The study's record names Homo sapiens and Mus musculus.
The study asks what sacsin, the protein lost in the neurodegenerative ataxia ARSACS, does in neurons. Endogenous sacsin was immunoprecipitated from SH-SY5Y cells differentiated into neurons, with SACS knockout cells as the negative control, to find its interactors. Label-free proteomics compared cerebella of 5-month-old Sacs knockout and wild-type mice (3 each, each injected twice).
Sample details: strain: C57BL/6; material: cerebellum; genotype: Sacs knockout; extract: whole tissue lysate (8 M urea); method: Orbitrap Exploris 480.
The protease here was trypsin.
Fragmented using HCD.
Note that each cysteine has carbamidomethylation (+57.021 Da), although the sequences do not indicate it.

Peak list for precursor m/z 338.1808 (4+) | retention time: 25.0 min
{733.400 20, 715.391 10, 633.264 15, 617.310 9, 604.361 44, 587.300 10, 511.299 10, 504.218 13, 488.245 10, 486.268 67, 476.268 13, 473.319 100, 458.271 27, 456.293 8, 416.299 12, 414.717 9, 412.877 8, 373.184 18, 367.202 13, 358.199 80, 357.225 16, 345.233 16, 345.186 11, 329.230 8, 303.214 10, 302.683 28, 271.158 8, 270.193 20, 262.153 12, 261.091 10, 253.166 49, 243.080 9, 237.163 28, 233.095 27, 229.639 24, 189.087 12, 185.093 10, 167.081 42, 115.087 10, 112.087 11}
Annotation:
y2 303.214
y3 416.299
y4 473.319
y4(2+) 237.163
y5 604.361
y5(2+) 302.683
y6 733.400
y6(2+) 367.202
y10(3+) 412.877
b2 270.193
b3 357.225
b4 486.268
b5 617.310
y4-17 456.293
y6-18 715.391
y6-18(2+) 358.199
y8-18(2+) 488.245
b2-17 253.166
a3 329.230
a4 458.271
int(EM-28) 233.095
int(EM-18) 243.080
int(EM) 261.091
int(RSE) 373.184
R-17 immonium 112.087
Possible peptides:
#1 LRSEMEMGLRK [99%]
Modifications: none
Mass error: -1.1 ppm
Share of listed intensity explained: 75%
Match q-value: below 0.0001
Neutral mass: 1348.694 Da